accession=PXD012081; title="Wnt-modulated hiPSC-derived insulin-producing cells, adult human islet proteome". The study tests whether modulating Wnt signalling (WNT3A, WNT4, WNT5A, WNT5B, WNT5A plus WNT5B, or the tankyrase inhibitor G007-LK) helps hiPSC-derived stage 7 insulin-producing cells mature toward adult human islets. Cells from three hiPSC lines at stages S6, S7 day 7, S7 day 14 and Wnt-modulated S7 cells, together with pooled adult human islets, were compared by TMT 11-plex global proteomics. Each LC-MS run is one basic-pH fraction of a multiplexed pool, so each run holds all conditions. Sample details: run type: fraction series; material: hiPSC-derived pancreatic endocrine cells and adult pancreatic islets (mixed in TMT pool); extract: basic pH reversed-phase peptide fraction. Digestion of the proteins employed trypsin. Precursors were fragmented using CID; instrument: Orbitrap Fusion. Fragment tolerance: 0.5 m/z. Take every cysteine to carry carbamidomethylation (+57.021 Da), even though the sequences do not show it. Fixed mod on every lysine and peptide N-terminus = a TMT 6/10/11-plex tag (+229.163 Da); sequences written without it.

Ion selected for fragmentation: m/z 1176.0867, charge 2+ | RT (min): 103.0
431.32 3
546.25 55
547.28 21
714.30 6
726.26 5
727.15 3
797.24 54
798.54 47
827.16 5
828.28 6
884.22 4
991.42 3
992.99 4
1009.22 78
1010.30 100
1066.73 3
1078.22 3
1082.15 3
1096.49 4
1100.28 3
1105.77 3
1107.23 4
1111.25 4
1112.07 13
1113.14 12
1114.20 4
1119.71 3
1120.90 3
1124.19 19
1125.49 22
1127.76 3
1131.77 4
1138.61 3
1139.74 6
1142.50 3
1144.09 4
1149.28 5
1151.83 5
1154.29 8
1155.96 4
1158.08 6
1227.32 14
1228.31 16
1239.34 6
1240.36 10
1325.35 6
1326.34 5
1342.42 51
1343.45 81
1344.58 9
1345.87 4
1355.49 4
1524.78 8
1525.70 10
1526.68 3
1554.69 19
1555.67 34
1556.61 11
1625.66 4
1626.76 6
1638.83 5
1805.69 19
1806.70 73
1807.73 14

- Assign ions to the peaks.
  726.26 y7, 797.24 y8 +A, 1009.22 y10 +PD, 1124.19 y11 +D, 1239.34 y12 +D, 1524.78 y15 +GLD, 1805.69 y18 +PAL, 546.25 b3 +NSD, 714.30 b5 +PA, 827.16 b6 +L, 884.22 b7 +G, 1227.32 b10 +LDD, 1342.42 b11 +D, 1554.69 b13 +PD, 1625.66 b14 +A, 991.42 y10-H2O, 1107.23 y11-NH3, 1325.35 b11-NH3, 547.28 b3 iso1, 727.15 y7 iso1, 1326.34 b11-NH3 iso1

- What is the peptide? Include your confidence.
  NSDPALGLDDDPDAPAAQLAR, 99%